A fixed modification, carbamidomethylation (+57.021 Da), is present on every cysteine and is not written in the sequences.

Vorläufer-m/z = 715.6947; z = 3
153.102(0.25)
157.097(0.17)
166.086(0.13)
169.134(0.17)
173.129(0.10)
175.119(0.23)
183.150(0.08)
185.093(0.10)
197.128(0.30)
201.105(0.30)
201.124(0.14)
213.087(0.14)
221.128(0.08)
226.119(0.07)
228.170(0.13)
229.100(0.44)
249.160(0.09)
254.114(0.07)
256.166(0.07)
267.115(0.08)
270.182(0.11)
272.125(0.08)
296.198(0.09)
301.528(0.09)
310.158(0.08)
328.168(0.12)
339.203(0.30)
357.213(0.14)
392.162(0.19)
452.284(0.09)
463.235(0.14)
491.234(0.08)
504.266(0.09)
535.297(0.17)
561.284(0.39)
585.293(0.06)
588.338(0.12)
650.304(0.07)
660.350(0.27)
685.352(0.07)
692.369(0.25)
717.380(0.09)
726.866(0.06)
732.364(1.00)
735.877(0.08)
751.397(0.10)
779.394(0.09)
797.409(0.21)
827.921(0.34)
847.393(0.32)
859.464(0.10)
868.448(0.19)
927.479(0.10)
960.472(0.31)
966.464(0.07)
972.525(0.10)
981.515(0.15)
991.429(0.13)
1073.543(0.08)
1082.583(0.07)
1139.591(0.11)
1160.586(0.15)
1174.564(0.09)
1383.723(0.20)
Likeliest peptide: VPMYPSSPFGTLAHVGPMTR 0.99
Modified residues: none
Molecular formula: C97H149N25O26S2
Monoisotopic mass: 2144.0547 Da
Bonds covered: 15 of 19
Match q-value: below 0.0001
Protein match: Amidase (OGH68_12845, A0ABY6I5K7)
Protein positions: 201-220
Neutral mass: 2144.062 Da
Residues whose order the peaks leave open: V1-P2, P8-F9, P17-T19
Assigned peaks:
153.102(0.25) ?
157.097(0.17) ?
166.086(0.13) ?
169.134(0.17) a(2)
173.129(0.10) ?
175.119(0.23) y(1)
183.150(0.08) ?
185.093(0.10) ?
197.128(0.30) b(2)
201.105(0.30) ?
201.124(0.14) ?
213.087(0.14) ?
221.128(0.08) ?
226.119(0.07) ?
228.170(0.13) ?
229.100(0.44) ?
249.160(0.09) ?
254.114(0.07) int. PSS-H2O
256.166(0.07) ?
267.115(0.08) ?
270.182(0.11) ?
272.125(0.08) int. PSS
296.198(0.09) ?
301.528(0.09) ?
310.158(0.08) b(3)-H2O
328.168(0.12) b(3)
339.203(0.30) ?
357.213(0.14) ?
392.162(0.19) int. PMY
452.284(0.09) ?
463.235(0.14) a(4)
491.234(0.08) b(4)
504.266(0.09) y(4)
535.297(0.17) ?
561.284(0.39) y(5)
585.293(0.06) ?
588.338(0.12) ?
650.304(0.07) ?
660.350(0.27) y(6)
685.352(0.07) ?
692.369(0.25) y(13)(2+)
717.380(0.09) ?
726.866(0.06) y(14)-H2O(2+)
732.364(1.00) ?
735.877(0.08) y(14)(2+)
751.397(0.10) ?
779.394(0.09) y(15)(2+)
797.409(0.21) y(7)
827.921(0.34) y(16)(2+)
847.393(0.32) ?
859.464(0.10) ?
868.448(0.19) y(8)
927.479(0.10) ?
960.472(0.31) ?
966.464(0.07) y(18)-NH3(2+)
972.525(0.10) ?
981.515(0.15) y(9)
991.429(0.13) ?
1073.543(0.08) ?
1082.583(0.07) y(10)
1139.591(0.11) y(11)
1160.586(0.15) ?
1174.564(0.09) ?
1383.723(0.20) y(13)

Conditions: The biological material was derived from Streptomyces peucetius subsp. caesius. The proteins had been digested by trypsin. The instrument was Q Exactive HF, and the fragmentation method was HCD.